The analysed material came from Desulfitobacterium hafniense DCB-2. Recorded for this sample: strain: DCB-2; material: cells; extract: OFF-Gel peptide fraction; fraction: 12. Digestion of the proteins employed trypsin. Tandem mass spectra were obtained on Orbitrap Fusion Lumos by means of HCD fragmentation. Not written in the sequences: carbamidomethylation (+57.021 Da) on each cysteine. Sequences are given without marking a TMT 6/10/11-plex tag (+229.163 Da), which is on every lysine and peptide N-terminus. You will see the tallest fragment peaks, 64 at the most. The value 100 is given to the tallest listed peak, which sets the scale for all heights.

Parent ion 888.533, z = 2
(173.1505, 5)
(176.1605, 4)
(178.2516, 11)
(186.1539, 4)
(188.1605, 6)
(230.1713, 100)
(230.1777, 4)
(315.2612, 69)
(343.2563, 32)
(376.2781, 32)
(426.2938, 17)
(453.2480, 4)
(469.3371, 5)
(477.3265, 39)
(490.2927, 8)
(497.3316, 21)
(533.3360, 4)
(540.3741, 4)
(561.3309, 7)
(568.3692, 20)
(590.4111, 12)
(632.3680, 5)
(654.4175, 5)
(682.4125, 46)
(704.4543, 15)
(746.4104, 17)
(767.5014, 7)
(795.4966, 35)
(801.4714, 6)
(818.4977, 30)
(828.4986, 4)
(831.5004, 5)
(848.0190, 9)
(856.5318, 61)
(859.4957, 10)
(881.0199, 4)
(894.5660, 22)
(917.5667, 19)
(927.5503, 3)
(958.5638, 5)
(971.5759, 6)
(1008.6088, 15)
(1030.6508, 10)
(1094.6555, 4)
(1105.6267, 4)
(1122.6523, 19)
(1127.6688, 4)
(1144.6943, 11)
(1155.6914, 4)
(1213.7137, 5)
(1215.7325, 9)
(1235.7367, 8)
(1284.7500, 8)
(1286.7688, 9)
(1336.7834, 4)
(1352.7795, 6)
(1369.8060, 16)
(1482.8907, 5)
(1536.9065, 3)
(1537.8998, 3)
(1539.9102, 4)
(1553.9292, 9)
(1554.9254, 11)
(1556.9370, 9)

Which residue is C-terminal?
Lysine (K).

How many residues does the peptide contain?
Number of residues: 12.

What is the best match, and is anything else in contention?
IM[Oxidation]AANLVNNITK (99%)

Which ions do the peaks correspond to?
230.1713 (whole tag); 315.2612 (a1); 343.2563 (b1); 376.2781 (y1); 426.2938 (b2-CH4SO); 477.3265 (y2); 490.2927 (b2); 497.3316 (b3-CH4SO); 533.3360 (a3); 561.3309 (b3); 568.3692 (b4-CH4SO); 590.4111 (y3); 632.3680 (b4); 682.4125 (b5-CH4SO); 704.4543 (y4); 746.4104 (b5); 795.4966 (b6-CH4SO); 801.4714 (y5-NH3); 818.4977 (y5); 831.5004 (a6); 856.5318 (precursor-CH4SO²⁺); 859.4957 (b6); 894.5660 (b7-CH4SO); 917.5667 (y6); 958.5638 (b7); 1008.6088 (b8-CH4SO); 1030.6508 (y7); 1122.6523 (b9-CH4SO); 1127.6688 (y8-NH3); 1144.6943 (y8); 1215.7325 (y9); 1235.7367 (b10-CH4SO); 1286.7688 (y10); 1336.7834 (b11-CH4SO); 1369.8060 (y11-CH4SO)

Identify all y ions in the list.
y1, y2, y3, y4, y5, y6, y7, y8, y9 and y10.

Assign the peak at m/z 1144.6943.
m/z 1144.6943 is labelled y8, which refers to the last 8 residues (NLVNNITK), charge 1+.

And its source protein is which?
Uncharacterized protein (Dhaf_3280, B8G2E8), residues 352 to 363.